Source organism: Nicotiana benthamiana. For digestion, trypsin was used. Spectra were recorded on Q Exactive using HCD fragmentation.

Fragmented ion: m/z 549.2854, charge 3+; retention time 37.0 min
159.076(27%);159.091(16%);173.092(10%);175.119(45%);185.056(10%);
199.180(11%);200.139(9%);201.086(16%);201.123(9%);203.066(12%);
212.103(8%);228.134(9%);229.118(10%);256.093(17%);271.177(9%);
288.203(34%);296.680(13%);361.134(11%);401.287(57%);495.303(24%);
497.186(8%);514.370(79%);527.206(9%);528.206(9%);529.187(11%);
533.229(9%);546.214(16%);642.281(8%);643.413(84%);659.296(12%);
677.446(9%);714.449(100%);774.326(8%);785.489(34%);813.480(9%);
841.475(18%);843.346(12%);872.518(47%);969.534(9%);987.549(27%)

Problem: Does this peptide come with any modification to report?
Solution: No reportable modification.

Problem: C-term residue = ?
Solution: Arginine, i.e. R.

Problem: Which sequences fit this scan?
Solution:
1. ASDSANLDSAAELLIR [99%]

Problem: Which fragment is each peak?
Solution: 175.119 = y1 | 288.203 = y2 | 401.287 = y3 | 514.370 = y4 | 643.413 = y5 | 714.449 = y6 | 785.489 = y7 | 872.518 = y8 | 987.549 = y9 | 159.076 = b2 | 361.134 = b4 | 546.214 = b6 | 659.296 = b7 | 774.326 = b8 | 271.177 = y2-NH3 | 969.534 = y9-H2O | 256.093 = b3-H2O | 528.206 = b6-H2O | 529.187 = b6-NH3 | 843.346 = b9-H2O | 173.092 = int. AE-CO | 185.056 = int. SD-H2O | 200.139 = int. NL-CO | 201.086 = int. AE | 201.123 = int. LD-CO | 203.066 = int. SD | 228.134 = int. NL | 229.118 = int. LD

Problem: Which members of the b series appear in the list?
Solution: b2, b4, b6, b7 and b8.